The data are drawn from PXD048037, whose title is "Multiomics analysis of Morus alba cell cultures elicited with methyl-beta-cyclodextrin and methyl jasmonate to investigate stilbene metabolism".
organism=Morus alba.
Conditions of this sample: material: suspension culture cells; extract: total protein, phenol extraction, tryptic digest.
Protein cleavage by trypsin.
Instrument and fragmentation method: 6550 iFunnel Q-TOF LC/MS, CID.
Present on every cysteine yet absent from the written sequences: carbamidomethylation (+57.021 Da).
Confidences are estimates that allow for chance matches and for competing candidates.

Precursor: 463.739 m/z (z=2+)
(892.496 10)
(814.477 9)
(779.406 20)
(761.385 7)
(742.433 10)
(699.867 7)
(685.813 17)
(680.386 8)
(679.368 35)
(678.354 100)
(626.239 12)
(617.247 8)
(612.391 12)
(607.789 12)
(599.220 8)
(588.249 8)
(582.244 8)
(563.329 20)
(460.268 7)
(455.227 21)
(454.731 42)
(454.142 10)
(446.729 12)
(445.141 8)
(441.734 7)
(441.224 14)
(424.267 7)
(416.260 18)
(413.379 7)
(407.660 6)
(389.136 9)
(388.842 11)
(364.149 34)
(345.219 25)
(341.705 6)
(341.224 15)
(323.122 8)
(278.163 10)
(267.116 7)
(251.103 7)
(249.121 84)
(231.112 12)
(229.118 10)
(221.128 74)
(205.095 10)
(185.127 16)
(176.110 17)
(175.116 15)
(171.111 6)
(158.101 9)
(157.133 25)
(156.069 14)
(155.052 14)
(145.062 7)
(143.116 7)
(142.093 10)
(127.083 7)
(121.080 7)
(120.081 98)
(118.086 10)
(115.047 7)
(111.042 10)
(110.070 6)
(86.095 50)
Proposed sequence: FTDFAAVR - high
PTMs: none
Elemental formula: C43H63N11O12
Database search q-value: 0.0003
Marked peaks: 678.354 (y6); 120.081 (immonium F); 249.121 (b2); 221.128 (a2); 454.731 (parent-18^2); 364.149 (b3); 345.219 (y3); 455.227 (parent-17^2); 563.329 (y5); 779.406 (y7); 416.260 (y4); 175.116 (y1); 231.112 (b2-18); 582.244 (b5); 761.385 (y7-18); 143.116 (int. AV-28); 171.111 (int. AV)